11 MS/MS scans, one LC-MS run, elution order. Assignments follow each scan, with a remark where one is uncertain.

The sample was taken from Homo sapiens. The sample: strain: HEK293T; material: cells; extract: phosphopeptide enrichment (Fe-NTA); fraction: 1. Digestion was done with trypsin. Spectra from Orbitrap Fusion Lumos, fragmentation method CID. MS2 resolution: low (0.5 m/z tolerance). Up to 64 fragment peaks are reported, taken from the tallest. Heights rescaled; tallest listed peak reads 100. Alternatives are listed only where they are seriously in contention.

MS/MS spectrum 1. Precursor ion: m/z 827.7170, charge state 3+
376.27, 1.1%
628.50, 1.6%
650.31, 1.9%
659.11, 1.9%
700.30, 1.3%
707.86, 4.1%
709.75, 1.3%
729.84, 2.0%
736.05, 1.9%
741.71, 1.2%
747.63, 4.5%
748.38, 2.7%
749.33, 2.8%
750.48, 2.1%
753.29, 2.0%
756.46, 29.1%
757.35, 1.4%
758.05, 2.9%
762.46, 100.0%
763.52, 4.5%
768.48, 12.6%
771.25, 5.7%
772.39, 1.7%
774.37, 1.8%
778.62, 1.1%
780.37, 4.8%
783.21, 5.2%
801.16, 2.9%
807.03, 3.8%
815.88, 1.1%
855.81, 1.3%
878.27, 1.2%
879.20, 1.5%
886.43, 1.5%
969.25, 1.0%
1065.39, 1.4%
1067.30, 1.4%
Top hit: [TMT6plex]-ETS[Phospho]VSK[TMT6plex]EDT[Phospho]DHEEK[TMT6plex]
Estimated probability: 0.50
Runners-up: [TMT6plex]-ET[Phospho]SVSK[TMT6plex]EDT[Phospho]DHEEK[TMT6plex] (0.25); [TMT6plex]-ETSVS[Phospho]K[TMT6plex]EDT[Phospho]DHEEK[TMT6plex] (0.05); [TMT6plex]-ETS[Phospho]VS[Phospho]K[TMT6plex]EDTDHEEK[TMT6plex] (0.05)
Too few site-determining ions to place the modification firmly.
From protein: PC4 and SFRS1-interacting protein (PSIP1, O75475); Precursor neutral mass: 2480.129 Da
Marked peaks (top candidate): 707.86: b_8^2 | 749.33: b_9-98^2 | 753.29: y_4-18 | 771.25: y_4 | 772.39: y_4 isotope | 807.03: b_10-98^2

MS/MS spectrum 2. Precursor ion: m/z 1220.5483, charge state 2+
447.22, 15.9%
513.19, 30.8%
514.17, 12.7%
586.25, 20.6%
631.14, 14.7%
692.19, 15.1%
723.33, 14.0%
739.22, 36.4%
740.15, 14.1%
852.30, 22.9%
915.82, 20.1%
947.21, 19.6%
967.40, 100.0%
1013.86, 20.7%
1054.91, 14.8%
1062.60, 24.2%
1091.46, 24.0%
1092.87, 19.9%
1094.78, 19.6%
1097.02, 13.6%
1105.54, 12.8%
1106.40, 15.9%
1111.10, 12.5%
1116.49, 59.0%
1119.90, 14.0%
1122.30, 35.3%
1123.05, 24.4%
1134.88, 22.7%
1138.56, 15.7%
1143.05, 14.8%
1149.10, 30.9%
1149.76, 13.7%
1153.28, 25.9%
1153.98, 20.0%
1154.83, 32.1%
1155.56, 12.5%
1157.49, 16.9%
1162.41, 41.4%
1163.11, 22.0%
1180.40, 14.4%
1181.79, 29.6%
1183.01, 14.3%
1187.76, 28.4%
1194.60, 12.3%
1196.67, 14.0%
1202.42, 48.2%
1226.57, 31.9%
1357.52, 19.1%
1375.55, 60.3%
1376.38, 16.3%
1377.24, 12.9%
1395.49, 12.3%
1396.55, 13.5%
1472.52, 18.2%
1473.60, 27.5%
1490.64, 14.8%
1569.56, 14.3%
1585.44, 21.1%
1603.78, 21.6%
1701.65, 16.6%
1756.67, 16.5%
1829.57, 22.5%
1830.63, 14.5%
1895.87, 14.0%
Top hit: [TMT6plex]-VQEHEDSGDS[Phospho]EVENEAK[TMT6plex]
Estimated probability: 0.95
Formula: C91[13C]8H157N24[15N]2O43P; From protein: U3 small nucleolar RNA-associated protein 18 homolog (UTP18, Q9Y5J1); Precursor neutral mass: 2439.082 Da
Marked peaks: 447.22: y_2 | 586.25: b_3 | 723.33: b_4 | 852.30: b_5 | 967.40: b_6 | 1116.49: y_8-98 | 1226.57: b_9 | 1375.55: y_11-98 | 1376.38: y_11-98 isotope | 1473.60: y_11 | 1490.64: y_12-98 | 1756.67: y_14-98 | 1895.87: b_15-98

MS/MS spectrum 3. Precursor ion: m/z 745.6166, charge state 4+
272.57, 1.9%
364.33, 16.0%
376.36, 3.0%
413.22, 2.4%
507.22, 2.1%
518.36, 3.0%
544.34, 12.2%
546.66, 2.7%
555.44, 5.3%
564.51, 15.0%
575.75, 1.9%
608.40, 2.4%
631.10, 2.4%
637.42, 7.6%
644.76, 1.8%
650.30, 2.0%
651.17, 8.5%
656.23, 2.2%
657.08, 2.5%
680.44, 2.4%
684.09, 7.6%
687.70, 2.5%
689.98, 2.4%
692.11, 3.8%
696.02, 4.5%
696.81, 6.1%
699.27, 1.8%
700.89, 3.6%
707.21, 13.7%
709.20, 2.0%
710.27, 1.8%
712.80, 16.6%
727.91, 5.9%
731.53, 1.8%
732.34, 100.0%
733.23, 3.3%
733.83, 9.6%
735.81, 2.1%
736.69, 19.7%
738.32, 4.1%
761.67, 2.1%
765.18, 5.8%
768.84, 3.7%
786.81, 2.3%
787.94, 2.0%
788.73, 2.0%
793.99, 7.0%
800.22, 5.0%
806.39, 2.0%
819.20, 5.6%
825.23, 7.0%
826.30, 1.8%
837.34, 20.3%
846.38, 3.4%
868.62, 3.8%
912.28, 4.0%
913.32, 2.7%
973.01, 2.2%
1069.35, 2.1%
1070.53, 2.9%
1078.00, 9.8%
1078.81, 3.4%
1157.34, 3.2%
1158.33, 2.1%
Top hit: [TMT6plex]-AK[TMT6plex]S[Phospho]PISSGSGGSHMSGTSSSSGMK[TMT6plex]
Estimated probability: 0.70
Runners-up: [TMT6plex]-AK[TMT6plex]SPISSGSGGS[Phospho]HMSGTSSSSGMK[TMT6plex] (0.10); [TMT6plex]-AK[TMT6plex]SPISSGSGGSHMS[Phospho]GTSSSSGMK[TMT6plex] (0.05)
Too few site-determining ions to place the modification firmly.
From protein: Mediator of RNA polymerase II transcription subunit 1 (MED1, Q15648); Precursor neutral mass: 2978.437 Da
Marked peaks (top candidate): 364.33: b_3-98^2 | 564.51: b_13^3 or y_3 | 651.17: y_4 | 738.32: y_5 | 837.34: b_13-18^2 | 846.38: b_13^2 | 912.28: y_7 | 913.32: y_7 isotope | 973.01: y_19^2 | 1070.53: y_9 | 1078.00: y_21^2 or b_18^2 | 1157.34: y_10 | 1158.33: y_10 isotope

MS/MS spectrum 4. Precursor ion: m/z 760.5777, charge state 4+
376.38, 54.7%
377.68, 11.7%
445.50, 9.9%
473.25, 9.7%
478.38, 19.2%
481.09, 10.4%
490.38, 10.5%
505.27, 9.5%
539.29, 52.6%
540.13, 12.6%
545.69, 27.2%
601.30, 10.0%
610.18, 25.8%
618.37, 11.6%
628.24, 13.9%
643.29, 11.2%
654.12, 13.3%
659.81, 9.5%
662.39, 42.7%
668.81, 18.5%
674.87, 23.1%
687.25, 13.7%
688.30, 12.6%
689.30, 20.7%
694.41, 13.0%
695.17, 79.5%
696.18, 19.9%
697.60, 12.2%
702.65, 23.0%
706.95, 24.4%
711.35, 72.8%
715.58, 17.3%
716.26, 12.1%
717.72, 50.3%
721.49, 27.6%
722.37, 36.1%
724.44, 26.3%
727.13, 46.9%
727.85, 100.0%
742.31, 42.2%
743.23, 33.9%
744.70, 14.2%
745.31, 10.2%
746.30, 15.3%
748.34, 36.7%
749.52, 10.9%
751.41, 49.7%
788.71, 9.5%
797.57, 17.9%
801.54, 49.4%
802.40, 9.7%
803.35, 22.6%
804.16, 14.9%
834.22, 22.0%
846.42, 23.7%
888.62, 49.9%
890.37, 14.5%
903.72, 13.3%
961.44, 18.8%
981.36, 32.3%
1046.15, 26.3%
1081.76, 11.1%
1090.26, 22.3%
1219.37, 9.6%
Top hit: [TMT6plex]-TEGDEEAEEEQEENLEAS[Phospho]GDYK[TMT6plex]
Estimated probability: 0.99
Formula: C116[13C]8H190N27[15N]2O57P; From protein: X-ray repair cross-complementing protein 6 (XRCC6, P12956); Precursor neutral mass: 3038.282 Da
Marked peaks: 376.38: y_1 | 539.29: y_2 | 540.13: y_2 isotope | 694.41: y_4-17 | 711.35: y_4 | 717.72: y_10^2 | 797.57: y_12-98^2 | 803.35: b_12^2 | 846.42: y_12^2 | 890.37: b_6 | 961.44: b_7 | 981.36: b_15^2 | 1046.15: b_16^2 | 1081.76: b_17^2 | 1090.26: b_8 | 1219.37: b_9

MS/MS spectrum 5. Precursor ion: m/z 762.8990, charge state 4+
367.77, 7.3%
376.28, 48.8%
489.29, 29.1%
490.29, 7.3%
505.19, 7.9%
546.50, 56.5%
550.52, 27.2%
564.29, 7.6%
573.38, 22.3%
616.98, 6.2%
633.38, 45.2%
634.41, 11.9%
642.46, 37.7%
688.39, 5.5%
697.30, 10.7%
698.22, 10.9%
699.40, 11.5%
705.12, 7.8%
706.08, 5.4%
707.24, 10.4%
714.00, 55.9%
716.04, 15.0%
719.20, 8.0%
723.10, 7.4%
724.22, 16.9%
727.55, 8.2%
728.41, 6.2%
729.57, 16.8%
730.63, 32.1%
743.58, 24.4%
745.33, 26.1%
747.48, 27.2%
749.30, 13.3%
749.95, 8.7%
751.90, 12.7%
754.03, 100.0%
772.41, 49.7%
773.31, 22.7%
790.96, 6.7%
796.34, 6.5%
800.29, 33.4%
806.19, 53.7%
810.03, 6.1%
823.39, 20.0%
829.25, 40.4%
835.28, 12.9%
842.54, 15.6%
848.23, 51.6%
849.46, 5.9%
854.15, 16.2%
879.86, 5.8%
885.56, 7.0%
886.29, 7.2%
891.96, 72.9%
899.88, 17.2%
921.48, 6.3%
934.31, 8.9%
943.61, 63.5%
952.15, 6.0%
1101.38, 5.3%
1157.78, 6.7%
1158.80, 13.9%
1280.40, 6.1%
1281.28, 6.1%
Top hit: [TMT6plex]-NTGVSPASRPSPGT[Phospho]PTSPSNLTSGLK[TMT6plex]
Estimated probability: 0.40
Runners-up: [TMT6plex]-NTGVSPASRPSPGTPTS[Phospho]PSNLTSGLK[TMT6plex] (0.35); [TMT6plex]-NTGVSPASRPS[Phospho]PGTPTSPSNLTSGLK[TMT6plex] (0.05); [TMT6plex]-NTGVSPASRPSPGTPT[Phospho]SPSNLTSGLK[TMT6plex] (0.05)
Too few site-determining ions to place the modification firmly.
From protein: Regulation of nuclear pre-mRNA domain-containing protein 2 (RPRD2, Q5VT52); Precursor neutral mass: 3047.567 Da
Marked peaks (top candidate): 367.77: y_5^2 | 376.28: y_1 | 489.29: y_2 | 490.29: y_2 isotope | 546.50: y_3 | 550.52: b_9^2 | 573.38: y_9^2 or a_4 | 616.98: y_10^2 | 633.38: y_4 | 634.41: y_4 isotope | 642.46: b_11^2 | 688.39: b_5 | 716.04: y_12^2 | 719.20: b_13^2 | 806.19: y_13^2 | 835.28: y_14^2 | 899.88: b_16-18^2 | 943.61: b_8 or b_17-18^2 | 952.15: b_18-98^2 | 1101.38: b_20^2

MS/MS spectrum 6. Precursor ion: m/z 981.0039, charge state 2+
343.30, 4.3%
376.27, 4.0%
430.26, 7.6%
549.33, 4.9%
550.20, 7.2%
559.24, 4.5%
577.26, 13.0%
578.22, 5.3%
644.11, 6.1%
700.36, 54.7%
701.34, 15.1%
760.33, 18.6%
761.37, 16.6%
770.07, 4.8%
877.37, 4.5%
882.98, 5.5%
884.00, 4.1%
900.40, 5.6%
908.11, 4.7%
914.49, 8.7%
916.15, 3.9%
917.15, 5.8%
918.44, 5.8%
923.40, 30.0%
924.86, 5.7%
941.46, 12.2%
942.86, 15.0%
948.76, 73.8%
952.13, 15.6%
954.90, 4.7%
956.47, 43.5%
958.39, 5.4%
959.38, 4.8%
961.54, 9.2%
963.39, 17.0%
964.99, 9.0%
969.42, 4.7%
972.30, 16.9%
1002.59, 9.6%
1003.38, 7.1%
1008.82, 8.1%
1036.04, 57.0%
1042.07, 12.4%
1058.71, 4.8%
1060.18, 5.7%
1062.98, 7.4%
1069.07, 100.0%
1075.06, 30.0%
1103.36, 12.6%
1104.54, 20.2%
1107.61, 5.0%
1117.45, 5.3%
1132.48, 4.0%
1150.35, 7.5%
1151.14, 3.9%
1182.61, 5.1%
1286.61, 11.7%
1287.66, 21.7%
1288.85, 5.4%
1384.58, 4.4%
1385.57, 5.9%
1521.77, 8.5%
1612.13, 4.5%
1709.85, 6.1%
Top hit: [TMT6plex]-ISFPGSSES[Phospho]PLSSK[TMT6plex]
Estimated probability: 0.65
Runners-up: [TMT6plex]-ISFPGSS[Phospho]ESPLSSK[TMT6plex] (0.10); [TMT6plex]-ISFPGS[Phospho]SESPLSSK[TMT6plex] (0.10)
Too few site-determining ions to place the modification firmly.
From protein: Zinc finger homeobox protein 3 (ZFHX3, Q15911); Precursor neutral mass: 1959.993 Da
Marked peaks (top candidate): 343.30: b_1 | 376.27: y_1 | 430.26: b_2 | 549.33: a_3 | 550.20: y_3 | 559.24: b_3-18 | 577.26: b_3 | 578.22: b_3 isotope | 760.33: y_5 | 877.37: a_7 | 958.39: y_7-98 | 1103.36: b_9-98 | 1132.48: y_9-98 | 1286.61: y_11-98 | 1287.66: y_10 | 1288.85: y_10 isotope | 1384.58: y_11

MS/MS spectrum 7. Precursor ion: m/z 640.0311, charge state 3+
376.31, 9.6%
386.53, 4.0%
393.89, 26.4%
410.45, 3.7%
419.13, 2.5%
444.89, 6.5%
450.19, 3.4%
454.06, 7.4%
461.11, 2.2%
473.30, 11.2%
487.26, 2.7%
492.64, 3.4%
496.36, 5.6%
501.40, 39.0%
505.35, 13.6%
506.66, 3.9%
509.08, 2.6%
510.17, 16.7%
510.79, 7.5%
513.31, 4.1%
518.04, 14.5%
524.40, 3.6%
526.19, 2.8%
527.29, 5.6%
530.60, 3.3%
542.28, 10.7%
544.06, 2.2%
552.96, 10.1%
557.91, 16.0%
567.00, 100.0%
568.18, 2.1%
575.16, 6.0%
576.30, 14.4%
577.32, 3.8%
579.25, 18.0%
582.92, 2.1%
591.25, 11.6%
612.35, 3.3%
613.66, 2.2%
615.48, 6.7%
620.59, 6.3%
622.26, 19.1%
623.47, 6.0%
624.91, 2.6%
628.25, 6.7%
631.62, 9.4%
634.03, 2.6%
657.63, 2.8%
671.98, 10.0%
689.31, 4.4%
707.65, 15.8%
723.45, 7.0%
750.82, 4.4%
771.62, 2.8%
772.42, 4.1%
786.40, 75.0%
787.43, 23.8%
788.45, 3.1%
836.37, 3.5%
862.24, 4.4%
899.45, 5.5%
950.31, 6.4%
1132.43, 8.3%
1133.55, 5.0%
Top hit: [TMT6plex]-SLT[Phospho]AHSLLPLAEK[TMT6plex]
Estimated probability: 0.65
Runners-up: [TMT6plex]-SLTAHS[Phospho]LLPLAEK[TMT6plex] (0.25); [TMT6plex]-S[Phospho]LTAHSLLPLAEK[TMT6plex] (0.05)
Too few site-determining ions to place the modification firmly.
From protein: Ras GTPase-activating-like protein IQGAP3 (IQGAP3, Q86VI3); Precursor neutral mass: 1917.071 Da
Marked peaks (top candidate): 376.31: y_1 | 393.89: y_5^2 | 487.26: y_2-18 | 501.40: b_7-18^2 | 505.35: y_2 | 510.17: b_7^2 | 513.31: b_3-98 | 518.04: b_8-98^2 | 557.91: b_8-18^2 | 567.00: b_8^2 | 576.30: y_3 | 577.32: y_3 isotope | 615.48: b_9^2 | 671.98: b_10^2 | 689.31: y_4 | 707.65: b_11^2 | 786.40: y_5 | 787.43: y_5 isotope | 899.45: y_6 | 1132.43: b_8 | 1133.55: b_8 isotope

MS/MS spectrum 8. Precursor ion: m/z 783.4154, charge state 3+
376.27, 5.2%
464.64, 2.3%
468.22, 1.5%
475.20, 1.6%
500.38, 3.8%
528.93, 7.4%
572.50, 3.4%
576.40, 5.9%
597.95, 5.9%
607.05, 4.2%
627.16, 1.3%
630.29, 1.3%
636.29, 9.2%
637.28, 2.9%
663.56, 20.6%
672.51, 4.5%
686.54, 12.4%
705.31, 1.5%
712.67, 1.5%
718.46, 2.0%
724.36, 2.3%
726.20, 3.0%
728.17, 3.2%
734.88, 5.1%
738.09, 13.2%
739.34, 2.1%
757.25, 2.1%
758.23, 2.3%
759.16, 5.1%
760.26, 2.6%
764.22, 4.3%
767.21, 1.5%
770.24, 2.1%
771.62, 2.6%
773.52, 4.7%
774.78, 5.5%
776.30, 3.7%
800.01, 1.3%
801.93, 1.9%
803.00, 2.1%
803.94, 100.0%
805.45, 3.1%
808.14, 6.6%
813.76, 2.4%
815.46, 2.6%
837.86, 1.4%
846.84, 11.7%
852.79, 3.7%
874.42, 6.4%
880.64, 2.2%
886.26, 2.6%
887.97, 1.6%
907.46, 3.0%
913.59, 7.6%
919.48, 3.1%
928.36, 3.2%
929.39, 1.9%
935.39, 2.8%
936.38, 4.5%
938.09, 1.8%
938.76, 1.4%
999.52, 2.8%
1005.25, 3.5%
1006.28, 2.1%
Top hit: [TMT6plex]-GASGTVLLAGSSLMAS[Phospho]PYK[TMT6plex]
Estimated probability: 0.90
Formula: C95[13C]8H173N22[15N]2O33PS; From protein: Ubinuclein-1 (UBN1, Q9NPG3); Precursor neutral mass: 2347.224 Da
Marked peaks: 376.27: y_1 | 636.29: y_3 | 637.28: y_3 isotope | 663.56: b_13-18^2 | 738.09: b_14^2 | 815.46: b_7 | 874.42: y_5 | 907.46: y_6-98 | 999.52: b_9

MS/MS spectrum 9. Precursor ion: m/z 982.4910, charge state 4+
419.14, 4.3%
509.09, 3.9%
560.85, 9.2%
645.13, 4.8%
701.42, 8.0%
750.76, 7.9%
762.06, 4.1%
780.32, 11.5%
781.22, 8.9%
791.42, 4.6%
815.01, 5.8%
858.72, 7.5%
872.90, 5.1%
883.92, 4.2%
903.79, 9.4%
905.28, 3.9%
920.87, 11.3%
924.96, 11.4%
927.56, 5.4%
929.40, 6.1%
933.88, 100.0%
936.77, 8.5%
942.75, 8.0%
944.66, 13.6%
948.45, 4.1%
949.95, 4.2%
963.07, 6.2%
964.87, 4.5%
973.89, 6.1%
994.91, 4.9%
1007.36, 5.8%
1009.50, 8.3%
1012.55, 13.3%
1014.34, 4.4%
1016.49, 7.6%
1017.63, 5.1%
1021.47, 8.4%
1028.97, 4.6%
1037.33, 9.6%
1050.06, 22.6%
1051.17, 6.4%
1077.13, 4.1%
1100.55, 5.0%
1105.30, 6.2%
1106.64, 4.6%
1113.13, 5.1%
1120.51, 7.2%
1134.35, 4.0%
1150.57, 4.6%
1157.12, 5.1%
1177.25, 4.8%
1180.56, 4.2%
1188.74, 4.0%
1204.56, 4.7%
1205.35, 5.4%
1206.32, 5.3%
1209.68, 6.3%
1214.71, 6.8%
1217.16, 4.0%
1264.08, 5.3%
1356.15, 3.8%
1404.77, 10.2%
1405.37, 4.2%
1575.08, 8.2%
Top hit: [TMT6plex]-AQHTLPQDPAIVQSSLGSASASPFQPHVPYS[Phospho]PFR
Estimated probability: 0.85
Formula: C171[13C]4H266N46[15N]O54P; From protein: Protein LSM14 homolog B (LSM14B, Q9BX40); Precursor neutral mass: 3925.935 Da
Marked peaks: 419.14: y_3 | 560.85: b_8^2 | 701.42: b_11^2 | 780.32: b_5 | 815.01: b_13^2 | 936.77: y_26^3 | 1021.47: b_18-18^2 | 1050.06: y_29^3 | 1106.64: y_20^2 | 1120.51: b_8 | 1188.74: b_22^2

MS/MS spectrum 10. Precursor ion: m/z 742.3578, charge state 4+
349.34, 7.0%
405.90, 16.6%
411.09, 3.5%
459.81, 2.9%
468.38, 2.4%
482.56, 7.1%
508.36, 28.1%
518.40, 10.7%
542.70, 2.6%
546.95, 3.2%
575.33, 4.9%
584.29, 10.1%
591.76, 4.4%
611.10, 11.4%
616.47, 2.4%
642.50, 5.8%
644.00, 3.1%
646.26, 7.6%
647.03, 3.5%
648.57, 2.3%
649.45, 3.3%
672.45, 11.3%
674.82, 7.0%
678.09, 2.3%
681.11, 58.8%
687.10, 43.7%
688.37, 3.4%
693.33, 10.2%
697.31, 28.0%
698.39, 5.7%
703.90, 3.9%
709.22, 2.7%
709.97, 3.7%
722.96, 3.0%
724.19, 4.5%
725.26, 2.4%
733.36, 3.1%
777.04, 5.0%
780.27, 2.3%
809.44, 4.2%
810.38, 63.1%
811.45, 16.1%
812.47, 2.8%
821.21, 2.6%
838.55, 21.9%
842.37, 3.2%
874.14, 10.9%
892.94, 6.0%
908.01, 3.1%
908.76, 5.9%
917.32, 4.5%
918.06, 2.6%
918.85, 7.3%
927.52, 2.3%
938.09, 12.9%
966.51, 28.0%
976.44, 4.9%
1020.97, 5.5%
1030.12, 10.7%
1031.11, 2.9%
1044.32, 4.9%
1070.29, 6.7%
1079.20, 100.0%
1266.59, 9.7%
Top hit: [TMT6plex]-TPGVLLPGAGGAAGFGMTS[Phospho]PPPPTS[Phospho]PSR
Estimated probability: 0.70
Runners-up: [TMT6plex]-TPGVLLPGAGGAAGFGMTS[Phospho]PPPPTSPS[Phospho]R (0.20); [TMT6plex]-TPGVLLPGAGGAAGFGMTS[Phospho]PPPPT[Phospho]SPSR (0.05)
Too few site-determining ions to place the modification firmly.
Precursor neutral mass: 2965.402 Da
Marked peaks (top candidate): 405.90: b_6^2 | 508.36: y_9^2 | 518.40: b_9^2 | 542.70: y_10-98^2 | 584.29: b_4 | 611.10: b_12^2 | 674.82: b_14^2 | 687.10: y_13-98^2 | 697.31: b_5 | 698.39: b_5 isotope | 724.19: y_6 | 725.26: y_6 isotope | 777.04: b_16^2 | 810.38: b_6 | 811.45: b_6 isotope | 821.21: y_7 | 838.55: y_15^2 | 842.37: b_17^2 | 874.14: y_16^2 | 892.94: b_18^2 | 927.52: b_19-98^2 | 938.09: y_18^2 | 966.51: y_19^2 | 1030.12: y_22-98^2 or y_21^2 | 1079.20: y_22^2

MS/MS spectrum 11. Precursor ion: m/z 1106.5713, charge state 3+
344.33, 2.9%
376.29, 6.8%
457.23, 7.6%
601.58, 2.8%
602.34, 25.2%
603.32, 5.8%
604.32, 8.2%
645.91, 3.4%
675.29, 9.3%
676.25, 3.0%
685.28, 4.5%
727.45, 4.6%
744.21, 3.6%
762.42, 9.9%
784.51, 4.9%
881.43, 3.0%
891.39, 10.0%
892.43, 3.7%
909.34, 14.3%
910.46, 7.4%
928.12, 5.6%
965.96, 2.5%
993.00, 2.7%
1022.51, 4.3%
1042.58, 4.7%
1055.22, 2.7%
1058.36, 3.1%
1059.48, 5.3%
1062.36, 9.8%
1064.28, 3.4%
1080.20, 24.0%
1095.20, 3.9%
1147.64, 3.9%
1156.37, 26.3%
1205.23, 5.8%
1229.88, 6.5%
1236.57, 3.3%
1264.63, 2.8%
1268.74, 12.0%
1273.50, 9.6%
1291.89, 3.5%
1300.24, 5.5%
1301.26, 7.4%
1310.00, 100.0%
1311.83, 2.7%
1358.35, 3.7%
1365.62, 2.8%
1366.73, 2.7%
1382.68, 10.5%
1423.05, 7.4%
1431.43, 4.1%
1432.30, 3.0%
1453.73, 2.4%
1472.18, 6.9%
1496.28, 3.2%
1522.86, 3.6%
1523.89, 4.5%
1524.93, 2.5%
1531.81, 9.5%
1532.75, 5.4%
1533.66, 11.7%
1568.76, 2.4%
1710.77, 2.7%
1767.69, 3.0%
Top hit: [TMT6plex]-NLFASFPTEESSINYTFK[TMT6plex]T[Phospho]PEK[TMT6plex]
Estimated probability: 0.95
Formula: C141[13C]12H233N29[15N]3O47P; From protein: E3 SUMO-protein ligase RanBP2 (RANBP2, P49792); Precursor neutral mass: 3316.692 Da
Marked peaks: 376.29: y_1 | 457.23: b_2 | 602.34: y_3 | 603.32: y_3 isotope | 604.32: b_3 | 675.29: b_4 | 676.25: b_4 isotope | 685.28: y_4-98 | 762.42: b_5 | 784.51: y_9-98^2 | 891.39: b_6-18 | 909.34: b_6 | 910.46: b_6 isotope | 928.12: y_12-98^2 | 1042.58: y_5-98 | 1147.64: y_15-18^2 | 1156.37: y_16-98^2 or y_15^2 | 1205.23: y_16^2 | 1236.57: b_9 | 1273.50: y_18-98^2 | 1310.00: b_19-98^2 | 1358.35: b_20-98^2 | 1365.62: b_10 | 1366.73: b_10 isotope | 1382.68: y_20-98^2 | 1453.73: y_8-98 | 1533.66: y_8-18